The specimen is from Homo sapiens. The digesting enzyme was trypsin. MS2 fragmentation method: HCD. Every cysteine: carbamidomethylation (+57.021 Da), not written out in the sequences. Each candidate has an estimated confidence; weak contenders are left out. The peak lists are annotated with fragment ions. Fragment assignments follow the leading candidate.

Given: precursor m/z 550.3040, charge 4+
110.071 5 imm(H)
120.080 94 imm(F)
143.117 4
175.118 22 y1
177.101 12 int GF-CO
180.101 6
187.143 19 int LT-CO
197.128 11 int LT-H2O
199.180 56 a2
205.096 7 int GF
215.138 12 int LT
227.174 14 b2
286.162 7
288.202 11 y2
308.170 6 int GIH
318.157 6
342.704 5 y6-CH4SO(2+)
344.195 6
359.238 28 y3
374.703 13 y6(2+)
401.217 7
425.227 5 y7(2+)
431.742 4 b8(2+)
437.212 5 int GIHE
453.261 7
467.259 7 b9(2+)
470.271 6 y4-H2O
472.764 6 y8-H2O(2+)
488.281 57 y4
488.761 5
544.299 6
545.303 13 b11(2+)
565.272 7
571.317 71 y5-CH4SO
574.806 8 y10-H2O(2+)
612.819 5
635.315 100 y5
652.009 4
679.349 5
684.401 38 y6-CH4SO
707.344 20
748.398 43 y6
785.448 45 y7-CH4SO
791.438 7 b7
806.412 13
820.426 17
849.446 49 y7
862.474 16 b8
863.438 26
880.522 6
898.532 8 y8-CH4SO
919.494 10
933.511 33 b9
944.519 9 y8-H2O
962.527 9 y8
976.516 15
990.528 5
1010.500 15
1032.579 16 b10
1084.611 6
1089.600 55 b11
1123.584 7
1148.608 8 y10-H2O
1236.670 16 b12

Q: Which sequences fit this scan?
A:
1) LLGIHEQAAVGFLTLM[Oxidation]EALR | high